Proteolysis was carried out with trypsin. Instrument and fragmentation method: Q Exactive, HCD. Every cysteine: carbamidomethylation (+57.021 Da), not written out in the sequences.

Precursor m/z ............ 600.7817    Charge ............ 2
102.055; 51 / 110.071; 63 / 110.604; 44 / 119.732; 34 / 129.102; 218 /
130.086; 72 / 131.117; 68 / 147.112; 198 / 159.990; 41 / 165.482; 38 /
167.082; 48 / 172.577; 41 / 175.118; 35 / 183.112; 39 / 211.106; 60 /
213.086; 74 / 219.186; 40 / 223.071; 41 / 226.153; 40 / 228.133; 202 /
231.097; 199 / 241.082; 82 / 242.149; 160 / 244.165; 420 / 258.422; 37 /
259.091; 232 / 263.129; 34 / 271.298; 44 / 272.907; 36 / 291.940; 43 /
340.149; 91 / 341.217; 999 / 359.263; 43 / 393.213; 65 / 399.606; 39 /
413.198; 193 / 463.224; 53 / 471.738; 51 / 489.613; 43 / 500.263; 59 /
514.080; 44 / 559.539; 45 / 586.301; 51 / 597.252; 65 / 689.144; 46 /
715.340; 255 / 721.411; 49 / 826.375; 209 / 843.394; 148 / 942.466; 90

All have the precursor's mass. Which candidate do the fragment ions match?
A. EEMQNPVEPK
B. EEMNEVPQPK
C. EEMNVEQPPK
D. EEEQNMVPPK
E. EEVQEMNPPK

E

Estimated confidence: 99%
Peak identities:
* 102.055 = a_1
* 129.102 = y_1-H2O
* 130.086 = y_1-NH3
* 147.112 = y_1
* 226.153 = y_2-H2O
* 228.133 = internal-VQ
* 231.097 = a_2
* 241.082 = b_2-H2O
* 244.165 = y_2
* 259.091 = b_2
* 340.149 = b_3-H2O
* 341.217 = y_3
* 413.198 = y_7-H2O²⁺
* 463.224 = y_8-NH3²⁺
* 471.738 = y_8²⁺
* 586.301 = y_5
* 597.252 = b_5-H2O
* 715.340 = y_6
* 826.375 = y_7-NH3
* 843.394 = y_7
* 942.466 = y_8